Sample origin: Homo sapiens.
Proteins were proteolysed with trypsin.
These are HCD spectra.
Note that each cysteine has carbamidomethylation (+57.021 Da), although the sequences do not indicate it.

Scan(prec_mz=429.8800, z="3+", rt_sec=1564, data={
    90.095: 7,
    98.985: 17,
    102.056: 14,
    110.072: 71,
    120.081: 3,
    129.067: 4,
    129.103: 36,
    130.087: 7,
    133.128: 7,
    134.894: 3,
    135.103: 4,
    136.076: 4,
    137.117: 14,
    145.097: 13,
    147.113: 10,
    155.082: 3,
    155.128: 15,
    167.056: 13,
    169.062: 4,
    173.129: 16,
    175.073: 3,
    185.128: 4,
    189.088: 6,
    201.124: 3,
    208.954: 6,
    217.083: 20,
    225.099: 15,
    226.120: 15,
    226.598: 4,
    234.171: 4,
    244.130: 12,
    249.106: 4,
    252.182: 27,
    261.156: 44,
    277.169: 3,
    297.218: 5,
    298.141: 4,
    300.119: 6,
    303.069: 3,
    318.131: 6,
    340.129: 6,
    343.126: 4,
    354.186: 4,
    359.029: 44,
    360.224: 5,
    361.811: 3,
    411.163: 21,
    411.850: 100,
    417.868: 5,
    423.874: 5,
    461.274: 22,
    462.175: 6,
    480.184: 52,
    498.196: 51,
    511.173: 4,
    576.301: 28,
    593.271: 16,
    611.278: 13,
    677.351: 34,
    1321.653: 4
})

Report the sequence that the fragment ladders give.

Since the precursor at m/z 429.8800 has charge 3+, its neutral mass is 1286.618 Da.

y ions in order from the C-terminus, measured from water plus a proton (19.018):
y1 147.113: +128.095 = K
y2 261.156: +114.043 = N
y3 360.224: +99.068 = V
y4 461.274: +101.050 = T
y5 576.301: +115.027 = D
y6 677.351: +101.050 = T
MH+ minus the last y ion: 610.27 = residues left unassigned

b fragments, read from the N-terminus, starting with one proton (1.007):
b2 225.099: +224.092 = maybe H + S; order not shown
b3 340.129: +115.030 = D
b4 411.163: +71.034 = A
b5 498.196: +87.033 = S
b6 611.278: +113.082 = L/I

Result: [224.092 Da]DASLTDTVNK, incomplete where a mass is shown. Each L may be isoleucine.

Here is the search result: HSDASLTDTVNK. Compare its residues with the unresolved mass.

HS weighs 224.091, for the gap of 224.092.
Calculated mass 1286.610 Da; observed 1286.618 Da.

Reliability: 0.99
Marked peaks: 147.11 (y1), 261.16 (y2), 360.22 (y3), 461.27 (y4), 576.30 (y5), 677.35 (y6), 225.10 (b2), 340.13 (b3), 411.16 (b4), 498.20 (b5), 611.28 (b6), 129.10 (y1-H2O), 130.09 (y1-NH3), 244.13 (y2-NH3), 480.18 (b5-H2O), 593.27 (b6-H2O), 423.87 (precursor-H2O+++), 173.13 (internal SL-CO), 189.09 (internal TD-CO), 201.12 (internal SL), 217.08 (internal TD), 300.12 (internal TDT-H2O), 318.13 (internal TDT), 110.07 (immonium H)